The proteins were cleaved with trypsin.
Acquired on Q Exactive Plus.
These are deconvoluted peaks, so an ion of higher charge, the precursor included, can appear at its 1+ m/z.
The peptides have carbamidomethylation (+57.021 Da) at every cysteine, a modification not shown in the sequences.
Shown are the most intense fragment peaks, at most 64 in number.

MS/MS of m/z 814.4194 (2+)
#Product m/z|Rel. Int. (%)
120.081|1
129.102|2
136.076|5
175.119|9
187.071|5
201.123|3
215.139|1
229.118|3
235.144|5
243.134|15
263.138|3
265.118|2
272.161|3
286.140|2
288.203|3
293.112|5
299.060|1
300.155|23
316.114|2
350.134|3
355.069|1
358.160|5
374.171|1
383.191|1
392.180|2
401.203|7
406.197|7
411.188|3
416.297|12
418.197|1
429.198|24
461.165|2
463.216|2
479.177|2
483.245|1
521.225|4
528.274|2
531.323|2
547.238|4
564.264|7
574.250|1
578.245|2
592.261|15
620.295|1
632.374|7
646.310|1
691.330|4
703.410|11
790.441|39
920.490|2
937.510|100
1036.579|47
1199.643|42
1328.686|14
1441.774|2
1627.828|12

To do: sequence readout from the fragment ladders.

From precursor m/z 814.4194 and charge 2+, the neutral mass comes to 1626.824 Da.

Beginning at water plus a proton (19.018), read the y ions from the C-terminus:
y1 175.119: +156.101 = R
y2 288.203: +113.084 = L/I
y3 416.297: +128.094 = K
y4 531.323: +115.026 = D
y5 632.374: +101.051 = T
y6 703.410: +71.036 = A
y7 790.441: +87.031 = S
y8 937.510: +147.069 = F
y9 1036.579: +99.069 = V
y10 1199.643: +163.064 = Y
y11 1328.686: +129.043 = E
y12 1441.774: +113.088 = L/I
Subtract the last y ion from the whole peptide (MH+): 186.06 = a gap that could be A + D, or E + G

b ladder (N-terminus first), start = proton (1.007):
b ion 187.071: +186.064 = a gap that could be W, or A + D, or E + G
b ion 300.155: +113.084 = L/I
b ion 429.198: +129.043 = E
b ion 592.261: +163.063 = Y
b ion 691.330: +99.069 = V

These singly charged ions give only part of the sequence: [186.064]LEYVFSATDKLR. L stands for leucine or isoleucine, which have the same mass.

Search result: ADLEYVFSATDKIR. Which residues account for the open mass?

186.064 = AD (calculated 186.064)
Calculated mass 1626.825 Da; observed 1626.824 Da.

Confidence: very high, 99%
Matched peaks: 120.081 -> imm(F) | 136.076 -> imm(Y) | 175.119 -> y(1) | 187.071 -> b(2) | 201.123 -> int(DL-CO) | 215.139 -> int(LE-CO) | 229.118 -> int(DL) | 235.144 -> int(YV-CO) | 243.134 -> int(LE) | 263.138 -> int(YV) | 265.118 -> int(EY-CO) | 272.161 -> a(3) | 288.203 -> y(2) | 293.112 -> int(EY) | 300.155 -> b(3) | 358.160 -> int(DLE) | 374.171 -> int(EYV-H2O) | 392.180 -> int(EYV) | 401.203 -> a(4) | 406.197 -> int(LEY) | 411.188 -> b(4)-H2O | 416.297 -> y(3) | 429.198 -> b(4) | 521.225 -> int(DLEY) | 531.323 -> y(4) | 564.264 -> a(5) | 574.250 -> b(5)-H2O | 592.261 -> b(5) | 632.374 -> y(5) | 691.330 -> b(6) | 703.410 -> y(6) | 790.441 -> y(7) | 920.490 -> y(8)-NH3 | 937.510 -> y(8) | 1036.579 -> y(9) | 1199.643 -> y(10) | 1328.686 -> y(11) | 1441.774 -> y(12) | 1627.828 -> prec